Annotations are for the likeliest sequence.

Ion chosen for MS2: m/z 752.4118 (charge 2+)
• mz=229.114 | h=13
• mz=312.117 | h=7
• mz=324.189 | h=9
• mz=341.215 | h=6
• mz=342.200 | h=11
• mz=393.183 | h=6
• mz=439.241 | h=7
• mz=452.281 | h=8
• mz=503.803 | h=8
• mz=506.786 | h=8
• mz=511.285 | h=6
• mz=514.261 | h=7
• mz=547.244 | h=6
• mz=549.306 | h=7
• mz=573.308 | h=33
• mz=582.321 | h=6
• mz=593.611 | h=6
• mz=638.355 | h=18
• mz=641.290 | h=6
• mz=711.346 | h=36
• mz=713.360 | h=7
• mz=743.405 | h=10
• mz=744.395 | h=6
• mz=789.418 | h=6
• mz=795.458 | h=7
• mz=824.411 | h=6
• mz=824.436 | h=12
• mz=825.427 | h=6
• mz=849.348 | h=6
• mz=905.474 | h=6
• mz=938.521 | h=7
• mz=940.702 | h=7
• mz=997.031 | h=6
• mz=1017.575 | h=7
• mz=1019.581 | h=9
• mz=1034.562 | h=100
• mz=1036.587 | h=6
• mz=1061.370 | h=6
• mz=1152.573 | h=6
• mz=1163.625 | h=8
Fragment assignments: 711.346 y6, 824.436 y7 +I, 1034.562 y9 +PL, 638.355 y11++ +LQ, 229.114 b2 +EV, 342.200 b3 +L, 573.308 y10-NH3++, 324.189 b3-H2O, 743.405 prec-H2O++, 341.215 internal-VLQ, 452.281 internal-LQPL
Peptide matches:
- EVLQPLIAEHQAR (prob. 0.85)
- none of these (prob. 0.15)
Molecular formula: C66H110N20O20
Error: -7.6 ppm
Backbone bonds with an ion: 5 of 12
Order taken from the database: E1-V2, P5-L6, A8-R13

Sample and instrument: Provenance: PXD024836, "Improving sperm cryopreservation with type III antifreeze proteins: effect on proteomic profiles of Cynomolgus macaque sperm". The sample: organism: Macaca fascicularis; material: sperm. The digestion used trypsin. The mass spectrometer was timsTOF Pro.